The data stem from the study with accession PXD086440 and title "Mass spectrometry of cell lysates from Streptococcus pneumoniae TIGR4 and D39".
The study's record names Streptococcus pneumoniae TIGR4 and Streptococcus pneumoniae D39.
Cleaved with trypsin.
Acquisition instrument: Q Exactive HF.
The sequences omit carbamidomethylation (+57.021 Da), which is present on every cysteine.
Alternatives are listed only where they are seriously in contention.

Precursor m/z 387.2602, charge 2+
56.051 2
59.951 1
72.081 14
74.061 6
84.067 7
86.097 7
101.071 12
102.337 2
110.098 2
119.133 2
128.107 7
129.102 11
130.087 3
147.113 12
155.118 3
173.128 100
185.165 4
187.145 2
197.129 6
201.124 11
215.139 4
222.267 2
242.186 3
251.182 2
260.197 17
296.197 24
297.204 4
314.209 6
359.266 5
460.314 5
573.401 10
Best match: TVLTVLK
P(correct): 0.99
Modified residues: none
Calculated monoisotopic mass: 772.5058 Da
Cleavages seen: 5 of 6
Species: Streptococcus pneumoniae
Observed mass: 772.506 Da
What each peak is: 147.11 = y1; 260.20 = y2; 359.27 = y3; 460.31 = y4; 573.40 = y5; 201.12 = b2; 314.21 = b3; 129.10 = y1-H2O; 130.09 = y1-NH3; 242.19 = y2-H2O; 296.20 = b3-H2O; 74.06 = a1; 173.13 = a2; 187.15 = internal LT-CO; 197.13 = internal LT-H2O; 215.14 = internal LT; 72.08 = immonium V; 86.10 = immonium L/I